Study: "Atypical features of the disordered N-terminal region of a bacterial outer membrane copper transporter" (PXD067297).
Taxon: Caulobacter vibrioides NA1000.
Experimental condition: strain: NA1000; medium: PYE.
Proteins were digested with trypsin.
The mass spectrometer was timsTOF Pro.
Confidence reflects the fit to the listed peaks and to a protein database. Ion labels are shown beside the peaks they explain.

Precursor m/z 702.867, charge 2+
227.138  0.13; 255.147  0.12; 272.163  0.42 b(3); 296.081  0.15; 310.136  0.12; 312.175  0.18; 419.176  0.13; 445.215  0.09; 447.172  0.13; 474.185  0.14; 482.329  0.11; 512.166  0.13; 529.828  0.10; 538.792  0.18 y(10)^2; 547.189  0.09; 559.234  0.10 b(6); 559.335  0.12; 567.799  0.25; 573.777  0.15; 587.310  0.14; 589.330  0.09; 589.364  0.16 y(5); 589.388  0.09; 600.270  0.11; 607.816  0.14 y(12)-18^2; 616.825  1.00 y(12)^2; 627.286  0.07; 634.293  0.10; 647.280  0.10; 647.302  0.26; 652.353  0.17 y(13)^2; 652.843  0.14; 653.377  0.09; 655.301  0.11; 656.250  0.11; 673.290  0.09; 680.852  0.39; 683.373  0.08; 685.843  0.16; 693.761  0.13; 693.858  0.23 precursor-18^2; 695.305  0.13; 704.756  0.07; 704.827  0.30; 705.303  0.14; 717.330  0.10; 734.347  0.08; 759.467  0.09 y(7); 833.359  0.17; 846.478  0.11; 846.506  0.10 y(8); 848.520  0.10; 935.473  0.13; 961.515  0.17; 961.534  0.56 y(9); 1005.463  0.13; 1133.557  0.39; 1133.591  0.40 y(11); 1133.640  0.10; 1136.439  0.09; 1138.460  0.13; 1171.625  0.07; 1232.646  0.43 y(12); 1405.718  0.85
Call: TAVGDDSGLGK(+57.02)SLK, likely, 65%